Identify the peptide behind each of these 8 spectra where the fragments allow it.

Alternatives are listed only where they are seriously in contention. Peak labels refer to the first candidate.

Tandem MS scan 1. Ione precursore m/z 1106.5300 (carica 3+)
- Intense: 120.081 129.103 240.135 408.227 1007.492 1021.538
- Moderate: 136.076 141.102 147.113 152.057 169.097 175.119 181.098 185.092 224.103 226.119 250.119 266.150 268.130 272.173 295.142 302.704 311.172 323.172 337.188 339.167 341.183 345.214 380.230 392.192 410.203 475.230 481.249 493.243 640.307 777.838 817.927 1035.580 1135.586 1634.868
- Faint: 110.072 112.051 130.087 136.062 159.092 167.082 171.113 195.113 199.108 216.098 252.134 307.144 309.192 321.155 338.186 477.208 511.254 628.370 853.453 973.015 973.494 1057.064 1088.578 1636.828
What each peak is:
- immonium F, 120.081
- immonium W, 159.092
- y1, 175.119
- internal-PAA, 240.135
- internal-APP, 266.150
- b3-H3PO4, 268.130
- internal-PAAA, 311.172
- internal-APPA, 337.188
- b4-H3PO4, 339.167
- internal-PAAT, 341.183
- internal-PPAAA, 408.227
- b5-H3PO4, 410.203
- b6-H3PO4, 511.254
- internal-PSTTLK, 628.370
- y15++, 817.927
- y16++, 853.453
- y19++, 973.015
- y9, 1007.492
- y20++, 1021.538
- y21++, 1057.064
- y10, 1135.586
- y15, 1634.868
Peptide call: ST[Phospho]PAATFSWSSAPPAAAPSTTLKPQTTGSNFR with an M+2 precursor (prob. 25%); or S[Phospho]TPAATFSWSSAPPAAAPSTTLKPQTTGSNFR with an M+2 precursor (prob. 20%); or STPAATFS[Phospho]WSSAPPAAAPSTTLKPQTTGSNFR with an M+2 precursor (prob. 20%); or STPAATFSWS[Phospho]SAPPAAAPSTTLKPQTTGSNFR with an M+2 precursor (prob. 10%); or something else (prob. 25%)
The fragments leave the site open.

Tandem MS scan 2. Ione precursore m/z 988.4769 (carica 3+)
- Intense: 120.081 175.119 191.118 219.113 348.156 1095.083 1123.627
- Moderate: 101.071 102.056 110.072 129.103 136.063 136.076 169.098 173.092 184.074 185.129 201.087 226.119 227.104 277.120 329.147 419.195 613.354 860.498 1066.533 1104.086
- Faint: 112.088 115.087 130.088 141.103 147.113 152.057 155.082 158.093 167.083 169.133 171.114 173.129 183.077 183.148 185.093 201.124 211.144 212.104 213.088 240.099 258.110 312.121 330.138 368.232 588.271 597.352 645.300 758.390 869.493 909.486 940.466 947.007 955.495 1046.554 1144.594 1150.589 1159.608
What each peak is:
- immonium Q, 101.071
- immonium E, 102.056
- immonium R-NH3, 112.088
- immonium F, 120.081
- internal-PA-CO, 141.103
- internal-AT-H2O, 155.082
- y1-NH3, 158.093
- internal-PA, 169.098
- internal-AT, 173.092
- y1, 175.119
- internal-EA-H2O, 183.077
- internal-IP-CO, 183.148
- a2, 191.118
- internal-EA, 201.087
- internal-IP, 211.144
- b2, 219.113
- internal-QP, 226.119
- internal-EQ-H2O, 240.099
- internal-EQ, 258.110
- internal-FE, 277.120
- internal-AEQ, 329.147
- b3, 348.156
- y3-NH3, 368.232
- b4, 419.195
- y5, 613.354
- y15-H3PO4++, 860.498
- y15++, 909.486
- p-H3PO4+++, 955.495
- y19-H3PO4++, 1046.554
- y20-H3PO4++, 1095.083
- y10, 1123.627
Peptide call: AFEAEQPAEGDIRPFT[Phospho]PQATIPMPLR with an M+1 precursor (prob. 85%); or something else (prob. 15%)
Calculated monoisotopic mass: 2961.4096 Da

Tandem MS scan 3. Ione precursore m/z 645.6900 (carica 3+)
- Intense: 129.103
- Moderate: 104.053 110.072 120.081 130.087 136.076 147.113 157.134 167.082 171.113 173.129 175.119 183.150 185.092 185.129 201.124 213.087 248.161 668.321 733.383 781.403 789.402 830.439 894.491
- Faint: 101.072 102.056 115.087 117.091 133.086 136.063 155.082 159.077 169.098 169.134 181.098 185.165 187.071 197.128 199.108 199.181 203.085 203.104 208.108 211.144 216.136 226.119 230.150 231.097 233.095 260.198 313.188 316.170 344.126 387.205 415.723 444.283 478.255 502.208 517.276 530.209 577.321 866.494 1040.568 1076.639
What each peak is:
- immonium E, 102.056
- immonium M, 104.053
- y1, 175.119
- y8++, 415.723
- b6, 668.321
- y7, 733.383
- b7, 781.403
- y8, 830.439
- a8, 866.494
- b8, 894.491
- y10, 1040.568
Peptide call: RPGMPEIIPIPGATTVER with an M+1 precursor (prob. 90%)
Calculated monoisotopic mass: 1933.0455 Da

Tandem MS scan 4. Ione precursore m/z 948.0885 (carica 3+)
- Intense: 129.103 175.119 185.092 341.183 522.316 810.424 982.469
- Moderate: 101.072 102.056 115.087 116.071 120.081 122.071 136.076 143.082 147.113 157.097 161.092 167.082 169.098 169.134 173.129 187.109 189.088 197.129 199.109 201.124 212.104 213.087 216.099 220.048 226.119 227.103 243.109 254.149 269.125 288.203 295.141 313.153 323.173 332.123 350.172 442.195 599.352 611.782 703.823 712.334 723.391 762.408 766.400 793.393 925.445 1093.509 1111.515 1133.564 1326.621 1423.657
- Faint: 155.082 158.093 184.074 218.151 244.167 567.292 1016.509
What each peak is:
- immonium Q, 101.072
- immonium E, 102.056
- y1-NH3, 158.093
- a2, 161.092
- y1, 175.119
- b2, 189.088
- internal-AGN, 243.109
- y2, 288.203
- internal-PSQ-H2O, 295.141
- internal-PSQ, 313.153
- internal-PDK, 341.183
- internal-EPSQ, 442.195
- y4, 522.316
- y11-NH3++, 611.782
- y13-NH3++, 703.823
- y13++, 712.334
- y6, 723.391
- y7-NH3, 793.393
- y7, 810.424
- y8, 925.445
- y9, 982.469
- y10-H2O, 1093.509
- y10, 1111.515
- y13, 1423.657
Peptide call: STPDKPAS[Phospho]LAAGNEPSQEGDSSNPHIR (prob. 70%); or ST[Phospho]PDKPASLAAGNEPSQEGDSSNPHIR (prob. 15%); or something else (prob. 15%)
The fragments leave the site open.

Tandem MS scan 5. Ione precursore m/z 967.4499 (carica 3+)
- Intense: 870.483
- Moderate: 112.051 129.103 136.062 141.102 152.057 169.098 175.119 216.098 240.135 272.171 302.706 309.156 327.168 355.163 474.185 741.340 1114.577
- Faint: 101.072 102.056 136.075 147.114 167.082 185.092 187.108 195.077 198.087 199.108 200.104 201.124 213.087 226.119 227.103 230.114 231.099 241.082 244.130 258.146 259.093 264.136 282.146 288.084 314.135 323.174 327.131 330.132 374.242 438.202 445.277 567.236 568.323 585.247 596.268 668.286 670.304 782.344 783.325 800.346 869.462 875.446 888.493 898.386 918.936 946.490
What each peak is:
- immonium Q, 101.072
- immonium E, 102.056
- y1-H2O, 129.103
- y1, 147.114
- b2-H2O, 198.087
- b2, 216.098
- internal-AAT-H2O, 226.119
- internal-APA, 240.135
- internal-AAT, 244.130
- y2-NH3, 258.146
- internal-PTQ-H2O, 309.156
- b3-H2O, 327.131
- internal-PTQ, 327.168
- internal-EEA, 330.132
- internal-QPE, 355.163
- y3, 374.242
- y4, 445.277
- b4, 474.185
- b7-H2O, 782.344
- b7-NH3, 783.325
- b7, 800.346
- y8, 875.446
- y9, 946.490
- y11, 1114.577
Peptide call: NTEEPTQPEQTETETAPAATEEAAVQK (prob. 90%)
Calculated monoisotopic mass: 2899.3207 Da

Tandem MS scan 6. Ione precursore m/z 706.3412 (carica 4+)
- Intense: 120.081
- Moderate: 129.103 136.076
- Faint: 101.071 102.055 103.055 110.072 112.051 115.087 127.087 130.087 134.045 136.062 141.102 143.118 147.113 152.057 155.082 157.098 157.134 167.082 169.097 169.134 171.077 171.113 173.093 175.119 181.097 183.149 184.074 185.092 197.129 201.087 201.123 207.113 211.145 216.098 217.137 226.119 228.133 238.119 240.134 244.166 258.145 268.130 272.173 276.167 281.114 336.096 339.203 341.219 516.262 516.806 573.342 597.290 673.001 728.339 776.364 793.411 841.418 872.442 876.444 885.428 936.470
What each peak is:
- immonium Q, 101.071
- immonium E, 102.055
- immonium H, 110.072
- immonium F, 120.081
- y1-H2O, 129.103
- y1-NH3, 130.087
- a2, 143.118
- y1, 147.113
- b2, 171.113
- internal-AAP, 240.134
- internal-PGT[Phospho], 336.096
- internal-PIQ, 339.203
- y5, 597.290
- b7, 728.339
- y7, 793.411
- b8, 841.418
- y8-H3PO4, 876.444
Peptide call: LGHSEFGLPIQSAAPSTPGT[Phospho]PVDSTFK with an M+1 precursor (prob. 25%); or LGHSEFGLPIQSAAPST[Phospho]PGTPVDSTFK with an M+1 precursor (prob. 20%); or LGHSEFGLPIQSAAPS[Phospho]TPGTPVDSTFK with an M+1 precursor (prob. 5%); or something else (prob. 50%)
The fragments leave the site open.

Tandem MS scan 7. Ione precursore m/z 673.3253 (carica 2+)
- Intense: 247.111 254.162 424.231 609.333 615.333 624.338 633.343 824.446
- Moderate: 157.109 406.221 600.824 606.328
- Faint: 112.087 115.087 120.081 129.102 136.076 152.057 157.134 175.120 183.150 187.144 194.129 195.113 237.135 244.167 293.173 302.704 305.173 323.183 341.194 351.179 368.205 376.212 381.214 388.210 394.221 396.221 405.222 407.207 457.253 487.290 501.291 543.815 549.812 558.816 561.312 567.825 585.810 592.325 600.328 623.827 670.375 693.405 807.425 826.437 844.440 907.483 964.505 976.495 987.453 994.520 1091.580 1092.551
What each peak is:
- immonium R-NH3, 112.087
- b2-NH3, 237.135
- y2, 247.111
- b2, 254.162
- b3-H2O, 323.183
- b3, 341.194
- internal-PGGR, 368.205
- b8-H3PO4++, 396.221
- b4-H3PO4, 424.231
- y4, 457.253
- b10-H3PO4++, 501.291
- b11-H3PO4++, 549.812
- p-H3PO4++, 624.338
- y6, 670.375
- y8-NH3, 807.425
- y8, 824.446
- y9-H3PO4, 907.483
- y9-H2O, 987.453
- y10-H3PO4, 994.520
- y11-H3PO4, 1091.580
Peptide call: RPST[Phospho]PGGRPIPM (prob. 98%)
Calculated monoisotopic mass: 1344.6374 Da

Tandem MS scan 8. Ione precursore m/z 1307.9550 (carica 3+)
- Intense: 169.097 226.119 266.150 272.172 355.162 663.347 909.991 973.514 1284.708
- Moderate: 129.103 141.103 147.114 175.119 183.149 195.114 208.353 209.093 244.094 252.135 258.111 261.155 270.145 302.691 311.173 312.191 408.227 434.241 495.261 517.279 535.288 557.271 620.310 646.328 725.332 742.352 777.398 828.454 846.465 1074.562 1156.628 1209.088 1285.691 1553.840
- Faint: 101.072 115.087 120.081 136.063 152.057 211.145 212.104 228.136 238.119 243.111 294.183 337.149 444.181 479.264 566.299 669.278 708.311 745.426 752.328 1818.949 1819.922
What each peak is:
- immonium Q, 101.072
- immonium F, 120.081
- y1-H2O, 129.103
- y1, 147.114
- internal-AGV, 228.136
- internal-NAG, 243.111
- internal-PAT-H2O, 252.135
- internal-AAD, 258.111
- y2, 261.155
- internal-PPA, 266.150
- internal-PAT, 270.145
- internal-TPI-H2O, 294.183
- internal-PVN, 311.173
- internal-TPI, 312.191
- internal-PQE, 355.162
- y3, 408.227
- internal-PPAPA, 434.241
- b4, 444.181
- internal-PVNPA, 479.264
- y4, 495.261
- internal-PPAPAT, 535.288
- b5, 557.271
- y5, 566.299
- internal-PQEPPA, 620.310
- y6-NH3, 646.328
- y6, 663.347
- b7-NH3, 725.332
- b7, 742.352
- y7, 777.398
- y18++, 909.991
- y9, 973.514
- y10, 1074.562
- y12, 1284.708
- y15, 1553.840
- y18, 1818.949
Peptide call: SNQNLNAGVT[Phospho]PAADADQPQEPPAPATPITPVNPASFNK with an M+2 precursor (prob. 80%); or something else (prob. 20%)

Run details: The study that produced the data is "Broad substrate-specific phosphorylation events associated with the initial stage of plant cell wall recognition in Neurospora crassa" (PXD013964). The sample was obtained from Neurospora crassa. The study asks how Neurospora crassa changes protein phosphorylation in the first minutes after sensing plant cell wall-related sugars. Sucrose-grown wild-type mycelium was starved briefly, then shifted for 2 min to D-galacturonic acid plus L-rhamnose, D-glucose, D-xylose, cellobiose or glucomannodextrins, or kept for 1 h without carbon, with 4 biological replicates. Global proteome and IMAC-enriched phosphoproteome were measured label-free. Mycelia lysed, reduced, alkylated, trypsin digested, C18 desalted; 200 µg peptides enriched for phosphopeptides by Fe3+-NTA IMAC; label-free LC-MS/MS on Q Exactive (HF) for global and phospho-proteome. The protein sample was treated with trypsin for digestion.